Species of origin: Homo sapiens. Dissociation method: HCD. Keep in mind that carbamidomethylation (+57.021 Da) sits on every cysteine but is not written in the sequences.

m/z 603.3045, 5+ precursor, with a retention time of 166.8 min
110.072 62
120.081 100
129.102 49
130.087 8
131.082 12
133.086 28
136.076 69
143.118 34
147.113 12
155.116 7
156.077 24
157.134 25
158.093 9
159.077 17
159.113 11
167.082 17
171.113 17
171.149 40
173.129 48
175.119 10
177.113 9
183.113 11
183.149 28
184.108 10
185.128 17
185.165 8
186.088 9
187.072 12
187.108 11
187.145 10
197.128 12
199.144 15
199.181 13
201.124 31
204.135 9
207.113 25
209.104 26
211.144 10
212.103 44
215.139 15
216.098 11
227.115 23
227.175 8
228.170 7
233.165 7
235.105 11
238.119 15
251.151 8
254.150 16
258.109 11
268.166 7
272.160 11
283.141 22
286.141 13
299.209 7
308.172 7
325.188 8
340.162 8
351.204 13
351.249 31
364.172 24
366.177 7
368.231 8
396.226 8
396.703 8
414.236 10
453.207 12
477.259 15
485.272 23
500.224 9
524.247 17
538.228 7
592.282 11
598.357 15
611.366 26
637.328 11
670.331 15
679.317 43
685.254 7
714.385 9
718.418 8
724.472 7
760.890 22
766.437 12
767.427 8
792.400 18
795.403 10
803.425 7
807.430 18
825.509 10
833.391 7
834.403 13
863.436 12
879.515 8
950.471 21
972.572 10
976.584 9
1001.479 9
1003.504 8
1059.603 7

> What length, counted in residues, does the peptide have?
The peptide is 29 residues long.

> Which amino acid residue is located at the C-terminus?
Histidine, i.e. H.

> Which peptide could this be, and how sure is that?
KVADALTNAVAHVDDM[Oxidation]PNALSALSDLHAH
Assignment confidence: high

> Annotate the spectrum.
110.072 immonium H, 156.077 y1, 209.104 y2-H2O, 211.144 b2-NH3, 227.115 y2, 228.170 b2, 254.150 int(ALS-H2O), 258.109 int(ADA), 272.160 int(ALS), 283.141 int(PNA), 286.141 int(VAD), 299.209 b3, 308.172 int(VAH), 340.162 y6 2+, 364.172 y3, 366.177 int(DLH), 396.226 b4-H2O, 396.703 y7 2+, 414.236 b4, 453.207 int(SDLH), 477.259 y4, 485.272 b5, 592.282 y5, 598.357 b6, 679.317 y6, 760.890 b15 2+, 792.400 y7, 834.403 b16 2+, 863.436 y8, 950.471 y9

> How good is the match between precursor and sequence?
Calculation gives m/z 603.3027, hence an error of +3.0 ppm.

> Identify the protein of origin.
Hemoglobin subunit alpha (HBA1, P69905), residues 62 to 90.